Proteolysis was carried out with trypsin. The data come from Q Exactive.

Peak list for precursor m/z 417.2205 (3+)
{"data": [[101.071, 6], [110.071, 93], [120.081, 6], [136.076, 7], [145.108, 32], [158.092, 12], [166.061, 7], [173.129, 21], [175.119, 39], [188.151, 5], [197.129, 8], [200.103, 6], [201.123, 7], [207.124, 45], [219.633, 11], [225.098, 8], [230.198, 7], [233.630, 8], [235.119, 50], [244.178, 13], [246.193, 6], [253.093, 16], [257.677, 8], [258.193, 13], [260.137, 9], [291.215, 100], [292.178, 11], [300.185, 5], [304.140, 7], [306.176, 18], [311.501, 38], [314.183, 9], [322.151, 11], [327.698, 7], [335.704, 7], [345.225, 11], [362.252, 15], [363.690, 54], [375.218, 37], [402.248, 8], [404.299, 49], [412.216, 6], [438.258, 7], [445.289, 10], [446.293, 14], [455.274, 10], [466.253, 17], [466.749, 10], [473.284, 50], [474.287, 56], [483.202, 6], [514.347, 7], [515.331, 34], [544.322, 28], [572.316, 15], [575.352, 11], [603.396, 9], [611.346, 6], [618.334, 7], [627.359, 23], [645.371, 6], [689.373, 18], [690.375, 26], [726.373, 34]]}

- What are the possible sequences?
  {"[+144.1021]-VMVHDPHSLA": "95%"}

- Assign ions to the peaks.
  110.07	immonium H
145.11	intact tag
244.18	b1
304.14	internal PHS-H2O
306.18	b4^2
322.15	internal PHS
363.69	b5^2
375.22	b2
412.22	b6^2
446.29	a3
474.29	b3
483.20	internal MVHD
611.35	b4
726.37	b5